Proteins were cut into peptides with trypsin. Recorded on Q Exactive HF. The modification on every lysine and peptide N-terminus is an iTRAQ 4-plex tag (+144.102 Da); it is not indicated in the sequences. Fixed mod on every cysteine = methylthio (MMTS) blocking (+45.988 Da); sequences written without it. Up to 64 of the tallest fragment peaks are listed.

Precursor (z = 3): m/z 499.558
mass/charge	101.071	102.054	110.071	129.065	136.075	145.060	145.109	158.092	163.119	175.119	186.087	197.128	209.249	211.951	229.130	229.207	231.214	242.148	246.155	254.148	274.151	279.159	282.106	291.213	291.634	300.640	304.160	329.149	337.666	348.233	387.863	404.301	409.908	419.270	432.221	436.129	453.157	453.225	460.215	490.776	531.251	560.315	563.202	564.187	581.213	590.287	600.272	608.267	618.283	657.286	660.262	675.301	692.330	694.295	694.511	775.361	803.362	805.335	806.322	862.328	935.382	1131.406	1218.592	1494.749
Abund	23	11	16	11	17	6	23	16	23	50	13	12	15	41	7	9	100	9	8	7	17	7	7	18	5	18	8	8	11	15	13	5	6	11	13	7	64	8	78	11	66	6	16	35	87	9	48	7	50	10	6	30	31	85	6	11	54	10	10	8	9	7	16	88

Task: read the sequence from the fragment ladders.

The uncharged mass of the precursor at m/z 499.558 (3+) is 1495.652 Da.

y series, read from the C-terminus, beginning at water plus a proton (19.018):
y1 175.119: +156.101 = R
y2 304.160: +129.041 = E
y3 453.157: +148.997 = C(+45.99)
y4 581.213: +128.056 = Q
y5 694.295: +113.082 = L/I
MH+ - last y ion: 802.36 = an unread stretch

b ions read from the N-terminal end; the starting point is a proton (1.007):
b1 274.151: +273.144 = E with the terminal +144.10
b 460.215: +186.064 = possibly W, or A + D, or E + G (order not shown)
b 531.251: +71.036 = A
b 618.283: +87.032 = S
b 675.301: +57.018 = G
b 803.362: +128.061 = Q

The steps fix E[186.064]ASGQLQCER, where a mass stands for residues that they leave open. I and L are not distinguished.

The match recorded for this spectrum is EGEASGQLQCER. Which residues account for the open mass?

186.064 = GE (calculated 186.064)
Whole peptide: calculated 1495.652 Da, measured 1495.652.

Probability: 0.99
Peak annotations: 101.071 = Imm-Q, 102.054 = Imm-E, 145.060 = SG internal, 145.109 = whole tag, 158.092 = y1-NH3, 175.119 = y1, 186.087 = GQ internal, 242.148 = QL internal, 246.155 = a1, 274.151 = b1, 282.106 = y4-H2O²⁺, 304.160 = y2, 432.221 = a3, 436.129 = y3-NH3, 453.157 = y3, 460.215 = b3, 531.251 = b4, 563.202 = y4-H2O, 564.187 = y4-NH3, 581.213 = y4, 590.287 = a5, 600.272 = b5-H2O, 618.283 = b5, 657.286 = b6-H2O, 675.301 = b6, 694.295 = y5, 803.362 = b7, 805.335 = y6-NH3